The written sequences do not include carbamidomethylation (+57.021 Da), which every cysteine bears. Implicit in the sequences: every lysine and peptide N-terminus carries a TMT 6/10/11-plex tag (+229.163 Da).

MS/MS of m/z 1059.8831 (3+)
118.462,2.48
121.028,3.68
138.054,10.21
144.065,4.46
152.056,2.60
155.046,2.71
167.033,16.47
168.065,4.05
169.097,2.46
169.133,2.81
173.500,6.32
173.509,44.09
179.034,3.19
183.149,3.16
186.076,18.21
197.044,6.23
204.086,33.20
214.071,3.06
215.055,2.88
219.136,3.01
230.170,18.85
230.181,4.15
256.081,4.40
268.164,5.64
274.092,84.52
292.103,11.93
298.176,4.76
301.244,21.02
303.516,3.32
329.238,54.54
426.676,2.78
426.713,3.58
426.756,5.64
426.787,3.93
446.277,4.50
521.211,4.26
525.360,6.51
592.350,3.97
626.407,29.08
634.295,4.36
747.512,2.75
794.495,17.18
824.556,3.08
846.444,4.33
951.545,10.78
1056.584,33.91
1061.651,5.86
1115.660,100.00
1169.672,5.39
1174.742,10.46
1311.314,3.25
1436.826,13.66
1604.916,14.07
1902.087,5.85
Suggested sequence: VPVT[Glycan:O-HexNAc1Hex1NeuAc2]PAPAVIPILVIACDR (90%)
Elemental formula: C136[13C]4H234N27[15N]O52S; Calculated monoisotopic mass: 3176.6352 Da; Precursor mass error: -2.4 ppm; Share of listed intensity explained: 78%; From protein: Alpha-1,3-mannosyl-glycoprotein 2-beta-N-acetylglucosaminyltransferase (MGAT1, P26572); Neutral mass: 3176.627 Da; Order not fixed by the main ion series: P2-V3, P5-A6, P7-V9, P11-I12, L13-V14, A16-R19
Annotation:
* 521.211 = y(4)
* 634.295 = y(5)
* 846.444 = y(7)
* 1056.584 = y(9)
* 1169.672 = y(10)
* 1436.826 = y(13)
* 1604.916 = y(15)
* 1902.087 = y(18)
* 951.545 = y(18)^2
* 329.238 = b(1)
* 525.360 = b(3)
* 626.407 = b(4)
* 794.495 = b(6)
* 1061.651 = b(9)
* 1174.742 = b(10)
* 301.244 = a(1)
* 138.054 = HexNAc fragment oxonium
* 144.065 = HexNAc fragment oxonium
* 168.065 = HexNAc-2H2O oxonium
* 186.076 = HexNAc-H2O oxonium
* 204.086 = HexNAc oxonium
* 274.092 = NeuAc-H2O oxonium
* 292.103 = NeuAc oxonium
* 1115.660 = Y0^2
* 169.097 = int PA
* 268.164 = int PAV
* 298.176 = int PVT
* 230.170 = intact tag

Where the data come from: Sample from Homo sapiens. Conditions of this sample: material: pituitary tumour tissue; clinical group: non-functioning pituitary tumour; extract: TiO2 phosphopeptide enrichment; tmt channels: non-invasive/non-recurrent (126), invasive (127, 129), recurrent (130); fraction: bRPLC fraction 8. Enzyme: trypsin. Acquisition: HCD on LTQ Orbitrap.